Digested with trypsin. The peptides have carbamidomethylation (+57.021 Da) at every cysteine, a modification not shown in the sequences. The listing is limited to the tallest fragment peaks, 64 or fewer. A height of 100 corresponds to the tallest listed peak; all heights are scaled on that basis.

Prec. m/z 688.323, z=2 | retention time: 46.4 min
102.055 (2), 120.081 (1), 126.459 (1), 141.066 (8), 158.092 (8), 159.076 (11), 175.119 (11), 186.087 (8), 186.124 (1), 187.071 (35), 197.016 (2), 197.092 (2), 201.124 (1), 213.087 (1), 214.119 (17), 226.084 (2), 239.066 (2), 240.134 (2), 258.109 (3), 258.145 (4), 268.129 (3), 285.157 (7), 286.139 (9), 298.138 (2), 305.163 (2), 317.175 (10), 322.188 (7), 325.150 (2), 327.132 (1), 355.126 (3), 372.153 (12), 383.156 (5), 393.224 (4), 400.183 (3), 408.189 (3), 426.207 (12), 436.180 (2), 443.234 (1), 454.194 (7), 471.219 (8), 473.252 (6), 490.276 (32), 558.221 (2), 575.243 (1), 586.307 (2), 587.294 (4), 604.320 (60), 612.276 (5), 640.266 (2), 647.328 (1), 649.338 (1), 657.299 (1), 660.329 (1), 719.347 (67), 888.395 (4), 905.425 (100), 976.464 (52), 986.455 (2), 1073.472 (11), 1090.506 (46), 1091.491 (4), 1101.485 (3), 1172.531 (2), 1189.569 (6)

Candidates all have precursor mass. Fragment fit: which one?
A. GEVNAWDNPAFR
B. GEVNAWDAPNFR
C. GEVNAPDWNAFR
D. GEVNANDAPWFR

Answer: A
Count the b and y ions that match: 15 for A, 13 for B, 11 for C and 10 for D.

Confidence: 0.99
Explained peaks: Imm-E 102.055, Imm-F 120.081, y1-NH3 158.092, a2 159.076, y1 175.119, int(NA) 186.087, int(VN-CO) 186.124, b2 187.071, int(VN) 214.119, a3 258.145, b3-H2O 268.129, int(VNA) 285.157, b3 286.139, y2-NH3 305.163, y2 322.188, int(DNP) 327.132, b4-NH3 383.156, y3 393.224, b4 400.183, b5-NH3 454.194, b5 471.219, y4-NH3 473.252, y4 490.276, y5-NH3 587.294, y5 604.320, b6-NH3 640.266, b6 657.299, y6 719.347, y7-NH3 888.395, y7 905.425, y8 976.464, y9-NH3 1073.472, y9 1090.506, y10 1189.569